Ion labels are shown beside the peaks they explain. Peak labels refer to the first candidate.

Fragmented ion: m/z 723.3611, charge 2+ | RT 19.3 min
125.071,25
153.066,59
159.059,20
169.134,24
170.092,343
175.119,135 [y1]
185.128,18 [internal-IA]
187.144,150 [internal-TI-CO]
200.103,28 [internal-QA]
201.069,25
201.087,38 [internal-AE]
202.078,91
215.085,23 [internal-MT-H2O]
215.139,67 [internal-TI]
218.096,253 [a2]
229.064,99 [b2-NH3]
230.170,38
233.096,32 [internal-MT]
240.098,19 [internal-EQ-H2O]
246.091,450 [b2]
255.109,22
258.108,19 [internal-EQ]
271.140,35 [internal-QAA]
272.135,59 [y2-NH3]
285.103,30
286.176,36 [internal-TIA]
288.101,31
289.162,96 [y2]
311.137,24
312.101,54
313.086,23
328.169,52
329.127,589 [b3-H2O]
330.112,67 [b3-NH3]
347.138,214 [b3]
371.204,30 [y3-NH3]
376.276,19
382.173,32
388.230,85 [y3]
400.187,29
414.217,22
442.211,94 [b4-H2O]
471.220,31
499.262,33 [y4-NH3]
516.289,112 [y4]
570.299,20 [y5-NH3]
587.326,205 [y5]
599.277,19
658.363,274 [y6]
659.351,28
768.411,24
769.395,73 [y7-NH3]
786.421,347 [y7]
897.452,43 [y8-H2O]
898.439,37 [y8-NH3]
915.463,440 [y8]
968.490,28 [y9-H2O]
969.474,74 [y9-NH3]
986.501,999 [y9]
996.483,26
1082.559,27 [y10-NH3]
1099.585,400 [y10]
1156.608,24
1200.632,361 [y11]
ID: NMTIAEQAAQVNR (confidence 99%)
Calculated monoisotopic mass: 1444.7093 Da
Precursor mass error: -1.1 ppm
Bond coverage: 11 of 12
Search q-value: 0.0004
Measured neutral mass: 1444.708 Da

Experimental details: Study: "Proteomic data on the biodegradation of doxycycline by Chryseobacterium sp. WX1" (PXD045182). The biological source of the sample is Chryseobacterium sp. P567. The sample: strain: WX1; material: cells; time: 24 h; medium: doxycycline degradation medium. Digestion protease: trypsin. Note that the data were acquired on Orbitrap Exploris 480 with HCD fragmentation.